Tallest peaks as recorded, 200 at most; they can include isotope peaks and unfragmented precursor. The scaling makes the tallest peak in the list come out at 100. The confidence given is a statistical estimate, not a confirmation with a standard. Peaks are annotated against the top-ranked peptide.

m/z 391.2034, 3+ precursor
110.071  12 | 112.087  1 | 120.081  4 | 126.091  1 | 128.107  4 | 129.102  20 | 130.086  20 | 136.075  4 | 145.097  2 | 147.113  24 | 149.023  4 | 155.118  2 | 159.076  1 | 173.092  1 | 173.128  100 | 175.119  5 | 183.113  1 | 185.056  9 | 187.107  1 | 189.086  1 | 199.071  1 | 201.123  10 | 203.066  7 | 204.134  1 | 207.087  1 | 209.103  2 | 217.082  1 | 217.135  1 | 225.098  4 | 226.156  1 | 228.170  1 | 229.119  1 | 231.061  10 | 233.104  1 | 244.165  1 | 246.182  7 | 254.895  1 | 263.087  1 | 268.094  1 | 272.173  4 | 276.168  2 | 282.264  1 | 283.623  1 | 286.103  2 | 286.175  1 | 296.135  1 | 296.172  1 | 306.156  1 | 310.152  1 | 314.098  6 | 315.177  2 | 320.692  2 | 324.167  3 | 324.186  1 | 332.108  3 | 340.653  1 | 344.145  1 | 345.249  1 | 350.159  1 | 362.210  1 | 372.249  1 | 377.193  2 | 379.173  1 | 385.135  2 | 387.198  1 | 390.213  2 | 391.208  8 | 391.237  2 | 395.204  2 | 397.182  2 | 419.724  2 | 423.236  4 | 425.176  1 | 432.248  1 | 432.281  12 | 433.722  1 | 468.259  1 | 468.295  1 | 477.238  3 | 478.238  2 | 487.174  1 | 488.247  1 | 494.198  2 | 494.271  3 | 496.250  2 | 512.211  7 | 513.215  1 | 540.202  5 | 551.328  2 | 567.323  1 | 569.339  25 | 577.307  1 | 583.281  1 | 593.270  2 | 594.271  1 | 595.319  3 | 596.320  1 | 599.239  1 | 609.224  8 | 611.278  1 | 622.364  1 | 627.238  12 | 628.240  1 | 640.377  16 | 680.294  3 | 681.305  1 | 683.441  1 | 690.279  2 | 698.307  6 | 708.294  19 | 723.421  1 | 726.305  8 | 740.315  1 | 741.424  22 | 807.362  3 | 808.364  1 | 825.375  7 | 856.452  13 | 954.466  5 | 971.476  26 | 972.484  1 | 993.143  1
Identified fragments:
m/z 147.113: y1
m/z 246.182: y2
m/z 345.249: y3
m/z 173.128: y3++
m/z 432.281: y4
m/z 569.339: y5
m/z 640.377: y6
m/z 320.692: y6++
m/z 741.424: y7
m/z 856.452: y8
m/z 971.476: y9
m/z 201.123: b2
m/z 740.315: b7
m/z 129.102: y1-H2O
m/z 130.086: y1-NH3
m/z 228.170: y2-H2O
m/z 551.328: y5-H2O
m/z 276.168: y5-H2O++
m/z 622.364: y6-H2O
m/z 723.421: y7-H2O
m/z 362.210: y7-H2O++
m/z 419.724: y8-H2O++
m/z 477.238: y9-H2O++
m/z 183.113: b2-H2O
m/z 145.097: internal-TA-CO
m/z 173.092: internal-TA
m/z 187.107: internal-SV
m/z 189.086: internal-DT-CO
m/z 199.071: internal-DT-H2O
m/z 203.066: internal-DD-CO
m/z 207.087: internal-HS-H2O
m/z 209.103: internal-AH
m/z 217.082: internal-DT
m/z 225.098: internal-HS
m/z 229.119: internal-LD
m/z 231.061: internal-DD
m/z 286.175: internal-SVV
m/z 296.135: internal-AHS
m/z 306.156: internal-HSV-H2O
m/z 310.152: internal-TAH
m/z 314.098: internal-DDT-H2O
m/z 324.167: internal-HSV
m/z 332.108: internal-DDT
m/z 344.145: internal-LDD
m/z 395.204: internal-AHSV
m/z 397.182: internal-TAHS
m/z 423.236: internal-HSVV
m/z 425.176: internal-DTAH
m/z 110.071: imm H
m/z 972.484: y9 isotope
Peptide matches:
* SLDDTAHSVVK (0.99)
Formula: C49H82N14O19
Monoisotopic mass: 1170.5881 Da
Precursor error: +0.3 ppm
Matched intensity: 68%
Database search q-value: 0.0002
Precursor neutral mass: 1170.588 Da
Order taken from the database: S1-L2

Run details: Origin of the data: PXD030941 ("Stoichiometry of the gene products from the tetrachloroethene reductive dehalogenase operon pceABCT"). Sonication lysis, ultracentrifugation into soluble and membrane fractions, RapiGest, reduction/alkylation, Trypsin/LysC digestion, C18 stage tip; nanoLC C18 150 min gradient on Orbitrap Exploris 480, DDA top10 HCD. Enzyme used for proteolysis: trypsin. Instrument for these spectra: Orbitrap Exploris 480.